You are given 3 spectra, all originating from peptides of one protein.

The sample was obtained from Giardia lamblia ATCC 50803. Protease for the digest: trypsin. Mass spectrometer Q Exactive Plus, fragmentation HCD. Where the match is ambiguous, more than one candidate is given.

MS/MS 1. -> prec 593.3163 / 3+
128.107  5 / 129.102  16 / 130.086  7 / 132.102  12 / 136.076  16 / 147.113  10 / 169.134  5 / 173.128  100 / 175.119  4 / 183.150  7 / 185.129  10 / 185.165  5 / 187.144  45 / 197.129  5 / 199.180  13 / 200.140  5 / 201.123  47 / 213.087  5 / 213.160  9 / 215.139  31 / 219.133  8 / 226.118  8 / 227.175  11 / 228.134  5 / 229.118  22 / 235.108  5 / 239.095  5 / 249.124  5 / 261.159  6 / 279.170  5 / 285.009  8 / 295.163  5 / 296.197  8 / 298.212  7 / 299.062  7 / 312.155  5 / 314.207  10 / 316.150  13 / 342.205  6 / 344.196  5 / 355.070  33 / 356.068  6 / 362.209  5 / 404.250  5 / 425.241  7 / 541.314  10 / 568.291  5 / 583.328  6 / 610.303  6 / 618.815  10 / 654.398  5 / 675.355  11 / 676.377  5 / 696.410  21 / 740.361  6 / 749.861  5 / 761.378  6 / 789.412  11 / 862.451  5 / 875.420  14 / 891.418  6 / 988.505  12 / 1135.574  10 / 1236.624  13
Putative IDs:
1) TVDILTFLNNQDKEK [0.99]
Marked peaks:
128.107  5 none / 129.102  16 y1-H2O / 130.086  7 y1-NH3 / 132.102  12 none / 136.076  16 none / 147.113  10 y1 / 169.134  5 none / 173.128  100 a2 / 175.119  4 none / 183.150  7 none / 185.129  10 none / 185.165  5 none / 187.144  45 none / 197.129  5 none / 199.180  13 none / 200.140  5 none / 201.123  47 b2 / 213.087  5 none / 213.160  9 none / 215.139  31 none / 219.133  8 none / 226.118  8 none / 227.175  11 none / 228.134  5 none / 229.118  22 none / 235.108  5 none / 239.095  5 none / 249.124  5 none / 261.159  6 none / 279.170  5 none / 285.009  8 none / 295.163  5 none / 296.197  8 none / 298.212  7 none / 299.062  7 none / 312.155  5 none / 314.207  10 none / 316.150  13 b3 / 342.205  6 int(DIL) / 344.196  5 int(LTF-H2O) / 355.070  33 none / 356.068  6 none / 362.209  5 int(LTF) / 404.250  5 y3 / 425.241  7 none / 541.314  10 none / 568.291  5 y9^2 / 583.328  6 none / 610.303  6 y10-NH3^2 / 618.815  10 y10^2 / 654.398  5 none / 675.355  11 y11^2 / 676.377  5 none / 696.410  21 none / 740.361  6 none / 749.861  5 none / 761.378  6 y6 / 789.412  11 y13^2 / 862.451  5 none / 875.420  14 y7 / 891.418  6 none / 988.505  12 y8 / 1135.574  10 y9 / 1236.624  13 y10

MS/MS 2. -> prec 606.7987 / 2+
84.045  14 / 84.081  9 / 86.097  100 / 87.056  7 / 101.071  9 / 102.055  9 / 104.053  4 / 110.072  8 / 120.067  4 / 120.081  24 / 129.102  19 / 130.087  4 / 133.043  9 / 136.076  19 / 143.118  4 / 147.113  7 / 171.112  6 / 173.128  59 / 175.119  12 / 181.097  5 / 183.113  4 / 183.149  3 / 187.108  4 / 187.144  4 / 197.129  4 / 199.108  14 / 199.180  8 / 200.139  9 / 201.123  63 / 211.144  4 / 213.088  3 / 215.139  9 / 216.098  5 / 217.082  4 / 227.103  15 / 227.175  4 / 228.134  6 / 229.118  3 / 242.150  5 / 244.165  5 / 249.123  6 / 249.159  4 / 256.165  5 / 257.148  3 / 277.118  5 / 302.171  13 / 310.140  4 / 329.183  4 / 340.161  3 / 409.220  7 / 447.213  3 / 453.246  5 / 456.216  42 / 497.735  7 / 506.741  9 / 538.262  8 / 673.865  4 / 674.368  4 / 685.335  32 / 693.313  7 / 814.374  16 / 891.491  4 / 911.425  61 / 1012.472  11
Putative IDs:
1) SLTPEFEFSR [0.99]
Marked peaks:
84.045  14 immonium E-H2O / 84.081  9 none / 86.097  100 immonium L/I / 87.056  7 none / 101.071  9 none / 102.055  9 immonium E / 104.053  4 none / 110.072  8 none / 120.067  4 none / 120.081  24 immonium F / 129.102  19 none / 130.087  4 none / 133.043  9 none / 136.076  19 none / 143.118  4 none / 147.113  7 none / 171.112  6 int(TP-CO) / 173.128  59 a2 / 175.119  12 y1 / 181.097  5 int(TP-H2O) / 183.113  4 b2-H2O / 183.149  3 none / 187.108  4 none / 187.144  4 int(LT-CO) / 197.129  4 int(LT-H2O) / 199.108  14 int(TP) / 199.180  8 none / 200.139  9 none / 201.123  63 b2 / 211.144  4 none / 213.088  3 none / 215.139  9 int(LT) / 216.098  5 none / 217.082  4 none / 227.103  15 int(PE) / 227.175  4 none / 228.134  6 none / 229.118  3 none / 242.150  5 none / 244.165  5 none / 249.123  6 int(EF-CO) / 249.159  4 none / 256.165  5 none / 257.148  3 none / 277.118  5 int(EF) / 302.171  13 b3 / 310.140  4 none / 329.183  4 none / 340.161  3 none / 409.220  7 y3 / 447.213  3 y7-H2O^2 / 453.246  5 none / 456.216  42 y7^2 / 497.735  7 y8-H2O^2 / 506.741  9 y8^2 / 538.262  8 y4 / 673.865  4 none / 674.368  4 none / 685.335  32 y5 / 693.313  7 none / 814.374  16 y6 / 891.491  4 none / 911.425  61 y7 / 1012.472  11 y8

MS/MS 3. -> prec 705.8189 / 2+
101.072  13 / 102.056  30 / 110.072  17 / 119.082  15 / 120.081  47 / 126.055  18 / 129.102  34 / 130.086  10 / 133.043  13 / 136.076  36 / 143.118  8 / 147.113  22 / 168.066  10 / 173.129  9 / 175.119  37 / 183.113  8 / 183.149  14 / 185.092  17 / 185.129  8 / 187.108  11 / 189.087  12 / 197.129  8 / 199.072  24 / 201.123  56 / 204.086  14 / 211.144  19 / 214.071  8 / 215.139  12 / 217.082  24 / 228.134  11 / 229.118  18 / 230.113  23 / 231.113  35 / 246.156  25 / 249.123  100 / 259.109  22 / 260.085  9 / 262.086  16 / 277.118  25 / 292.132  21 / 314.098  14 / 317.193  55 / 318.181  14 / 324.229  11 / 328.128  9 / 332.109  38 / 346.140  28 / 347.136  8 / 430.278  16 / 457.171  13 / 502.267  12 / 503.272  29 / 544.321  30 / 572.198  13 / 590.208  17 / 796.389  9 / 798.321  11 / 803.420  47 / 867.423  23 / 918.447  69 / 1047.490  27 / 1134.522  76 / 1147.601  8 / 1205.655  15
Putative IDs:
1) EFSEDVC[Carbamidomethyl]NIAAR [0.99]
Marked peaks:
101.072  13 none / 102.056  30 a1 / 110.072  17 none / 119.082  15 none / 120.081  47 immonium F / 126.055  18 none / 129.102  34 none / 130.086  10 none / 133.043  13 immonium C(cam) / 136.076  36 none / 143.118  8 none / 147.113  22 none / 168.066  10 none / 173.129  9 none / 175.119  37 y1 / 183.113  8 none / 183.149  14 none / 185.092  17 none / 185.129  8 int(IA) / 187.108  11 none / 189.087  12 int(SE-CO) / 197.129  8 none / 199.072  24 int(SE-H2O) / 201.123  56 none / 204.086  14 none / 211.144  19 none / 214.071  8 none / 215.139  12 none / 217.082  24 int(SE) / 228.134  11 int(NI) / 229.118  18 none / 230.113  23 none / 231.113  35 none / 246.156  25 y2 / 249.123  100 a2 / 259.109  22 b2-H2O / 260.085  9 none / 262.086  16 none / 277.118  25 b2 / 292.132  21 none / 314.098  14 int(SED-H2O) / 317.193  55 y3 / 318.181  14 none / 324.229  11 none / 328.128  9 none / 332.109  38 int(SED) / 346.140  28 b3-H2O / 347.136  8 none / 430.278  16 y4 / 457.171  13 none / 502.267  12 none / 503.272  29 none / 544.321  30 y5 / 572.198  13 none / 590.208  17 b5-H2O / 796.389  9 none / 798.321  11 none / 803.420  47 y7 / 867.423  23 none / 918.447  69 y8 / 1047.490  27 y9 / 1134.522  76 y10 / 1147.601  8 none / 1205.655  15 none

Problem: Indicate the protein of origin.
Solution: Outer-arm dynein gamma (GL50803_0016804B, A0A644EYZ9, Giardia intestinalis).